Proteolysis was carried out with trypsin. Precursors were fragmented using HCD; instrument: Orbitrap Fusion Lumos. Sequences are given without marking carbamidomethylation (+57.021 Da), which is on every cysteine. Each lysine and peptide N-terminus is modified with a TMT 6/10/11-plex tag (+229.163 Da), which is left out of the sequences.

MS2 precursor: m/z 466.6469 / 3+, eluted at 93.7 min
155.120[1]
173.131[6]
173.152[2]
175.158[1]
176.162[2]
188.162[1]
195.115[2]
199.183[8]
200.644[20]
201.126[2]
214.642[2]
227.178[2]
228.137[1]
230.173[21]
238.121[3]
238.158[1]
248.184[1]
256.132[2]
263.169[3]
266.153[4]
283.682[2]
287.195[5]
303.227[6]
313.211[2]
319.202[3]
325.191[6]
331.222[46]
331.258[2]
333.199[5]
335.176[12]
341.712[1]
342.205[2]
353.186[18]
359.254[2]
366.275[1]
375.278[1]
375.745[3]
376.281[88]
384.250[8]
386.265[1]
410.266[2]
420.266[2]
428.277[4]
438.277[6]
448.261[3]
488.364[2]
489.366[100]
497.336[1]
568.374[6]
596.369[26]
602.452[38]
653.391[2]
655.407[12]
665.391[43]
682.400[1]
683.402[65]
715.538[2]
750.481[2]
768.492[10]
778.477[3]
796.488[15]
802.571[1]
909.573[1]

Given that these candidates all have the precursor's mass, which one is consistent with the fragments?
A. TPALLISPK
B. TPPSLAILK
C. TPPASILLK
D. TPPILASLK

TPPASILLK, labeled C.

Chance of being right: 99%
What each peak is: 489.37 [y2]; 376.28 [y1]; 683.40 [b5]; 331.22 [b1]; 665.39 [b5-H2O]; 602.45 [y3]; 596.37 [b4]; 230.17 [cleaved tag]; 353.19 [PPAS internal]; 796.49 [b6]; 655.41 [a5]; 768.49 [a6]; 199.18 [IL-CO internal]; 303.23 [a1]; 568.37 [a4]; 173.13 [SI-CO internal]; 428.28 [b2]; 266.15 [PPA internal]; 238.12 [PAS-H2O internal]; 778.48 [b6-H2O]; 715.54 [y4]; 256.13 [PAS internal]; 201.13 [SI internal]; 227.18 [IL internal]; 359.25 [y1-NH3]; 195.12 [PP internal]; 410.27 [b2-H2O]; 497.34 [a3]; 909.57 [b7]; 802.57 [y5]